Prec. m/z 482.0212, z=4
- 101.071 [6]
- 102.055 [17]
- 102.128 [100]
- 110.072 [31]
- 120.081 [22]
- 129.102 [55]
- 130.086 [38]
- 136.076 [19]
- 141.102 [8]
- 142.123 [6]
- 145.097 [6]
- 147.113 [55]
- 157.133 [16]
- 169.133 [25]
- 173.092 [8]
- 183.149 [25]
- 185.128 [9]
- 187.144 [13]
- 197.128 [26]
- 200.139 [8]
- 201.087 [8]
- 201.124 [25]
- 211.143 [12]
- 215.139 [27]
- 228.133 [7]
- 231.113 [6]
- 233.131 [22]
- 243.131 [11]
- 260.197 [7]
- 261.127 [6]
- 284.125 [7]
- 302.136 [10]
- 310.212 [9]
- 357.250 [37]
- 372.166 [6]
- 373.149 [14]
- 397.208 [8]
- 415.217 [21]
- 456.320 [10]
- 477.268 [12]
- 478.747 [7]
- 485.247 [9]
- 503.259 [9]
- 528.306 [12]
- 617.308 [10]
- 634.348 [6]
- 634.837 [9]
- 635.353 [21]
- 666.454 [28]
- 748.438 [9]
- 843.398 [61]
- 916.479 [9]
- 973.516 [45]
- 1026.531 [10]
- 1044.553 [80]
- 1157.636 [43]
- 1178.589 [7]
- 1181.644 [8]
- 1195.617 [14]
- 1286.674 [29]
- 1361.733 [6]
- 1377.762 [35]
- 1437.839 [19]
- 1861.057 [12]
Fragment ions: immonium H (110.07), y1-H2O (129.10), y1-NH3 (130.09), immonium Y (136.08), y1 (147.11), b2-CH4SO (197.13), a2 (233.13), y2 (260.20), b2 (261.13), int PIV (310.21), y3 (357.25), y4 (456.32), y6 (666.45), b10-CH4SO (1195.62)
Proposed sequence: M[+15.9949]LDLSYNIRHPIVPLK
Confidence: fairly confident
Mods: oxidation on M1; Elemental formula: C88H145N23O23S; Monoisotopic mass: 1924.0604 Da; Precursor error: -2.5 ppm; Intensity explained: 29%; Backbone bonds with an ion: 6 of 15; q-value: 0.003; Protein's organism: Danio rerio; Order not shown by the fragments: M1-L2, D3-H10, P11-I12

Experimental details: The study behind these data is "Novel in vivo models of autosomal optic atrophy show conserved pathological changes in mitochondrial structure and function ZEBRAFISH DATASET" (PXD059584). The sample was prepared from Danio rerio. Recorded for this sample: material: larval heads. Proteolysis was carried out with trypsin. The instrument used was Q Exactive. Note that fragments of known charge are reported as if singly charged.